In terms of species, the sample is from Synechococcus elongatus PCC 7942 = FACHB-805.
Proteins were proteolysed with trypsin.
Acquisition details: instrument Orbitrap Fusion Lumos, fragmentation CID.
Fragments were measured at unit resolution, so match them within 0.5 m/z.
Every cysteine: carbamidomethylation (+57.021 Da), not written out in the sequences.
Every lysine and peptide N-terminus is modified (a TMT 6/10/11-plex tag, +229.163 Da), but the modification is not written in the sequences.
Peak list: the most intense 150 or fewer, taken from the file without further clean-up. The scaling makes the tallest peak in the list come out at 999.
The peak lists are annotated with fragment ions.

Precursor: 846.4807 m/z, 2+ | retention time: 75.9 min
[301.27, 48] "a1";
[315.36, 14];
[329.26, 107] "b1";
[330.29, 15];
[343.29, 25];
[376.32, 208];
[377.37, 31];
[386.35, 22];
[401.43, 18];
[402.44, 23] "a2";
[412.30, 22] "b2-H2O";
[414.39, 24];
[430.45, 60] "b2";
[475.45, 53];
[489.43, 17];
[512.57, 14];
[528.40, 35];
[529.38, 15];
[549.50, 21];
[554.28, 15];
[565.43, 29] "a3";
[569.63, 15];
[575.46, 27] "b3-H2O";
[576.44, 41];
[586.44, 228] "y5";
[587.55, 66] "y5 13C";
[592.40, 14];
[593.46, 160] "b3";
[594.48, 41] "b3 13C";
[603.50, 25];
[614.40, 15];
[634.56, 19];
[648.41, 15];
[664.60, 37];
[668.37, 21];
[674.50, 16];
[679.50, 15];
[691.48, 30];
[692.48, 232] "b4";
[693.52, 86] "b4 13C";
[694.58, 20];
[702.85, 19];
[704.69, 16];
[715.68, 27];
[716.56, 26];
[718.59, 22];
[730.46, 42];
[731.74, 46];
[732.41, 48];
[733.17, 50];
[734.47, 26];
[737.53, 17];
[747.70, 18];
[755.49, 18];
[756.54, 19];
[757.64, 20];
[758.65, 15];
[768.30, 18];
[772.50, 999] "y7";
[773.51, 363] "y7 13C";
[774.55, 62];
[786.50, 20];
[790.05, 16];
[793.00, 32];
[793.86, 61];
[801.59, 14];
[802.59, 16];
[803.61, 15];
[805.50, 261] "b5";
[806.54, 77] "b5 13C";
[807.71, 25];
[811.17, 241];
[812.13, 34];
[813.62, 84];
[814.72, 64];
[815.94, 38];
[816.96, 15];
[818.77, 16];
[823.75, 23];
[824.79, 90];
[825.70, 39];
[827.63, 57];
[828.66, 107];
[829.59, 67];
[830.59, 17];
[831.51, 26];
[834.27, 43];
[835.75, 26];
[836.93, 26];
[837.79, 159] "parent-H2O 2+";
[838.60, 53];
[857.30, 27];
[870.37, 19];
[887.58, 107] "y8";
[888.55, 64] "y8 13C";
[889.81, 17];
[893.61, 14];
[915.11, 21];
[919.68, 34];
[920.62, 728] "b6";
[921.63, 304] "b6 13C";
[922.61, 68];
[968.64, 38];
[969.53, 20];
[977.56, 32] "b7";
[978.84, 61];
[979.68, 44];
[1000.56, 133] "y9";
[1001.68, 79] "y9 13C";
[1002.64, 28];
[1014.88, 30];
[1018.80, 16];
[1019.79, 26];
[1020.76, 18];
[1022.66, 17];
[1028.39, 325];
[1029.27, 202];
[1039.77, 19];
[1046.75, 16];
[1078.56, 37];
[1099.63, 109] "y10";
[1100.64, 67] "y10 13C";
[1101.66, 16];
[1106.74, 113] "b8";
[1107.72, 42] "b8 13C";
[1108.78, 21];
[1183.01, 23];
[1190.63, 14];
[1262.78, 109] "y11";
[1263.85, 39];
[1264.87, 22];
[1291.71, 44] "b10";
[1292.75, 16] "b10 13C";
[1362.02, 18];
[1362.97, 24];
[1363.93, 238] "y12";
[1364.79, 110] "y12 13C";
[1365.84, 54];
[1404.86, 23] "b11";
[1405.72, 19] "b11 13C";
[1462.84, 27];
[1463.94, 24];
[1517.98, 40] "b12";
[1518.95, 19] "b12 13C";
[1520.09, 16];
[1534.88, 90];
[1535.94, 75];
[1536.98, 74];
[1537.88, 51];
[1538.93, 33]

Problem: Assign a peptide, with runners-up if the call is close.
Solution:
1) VTYVIDGEGQIIR	firm, 99%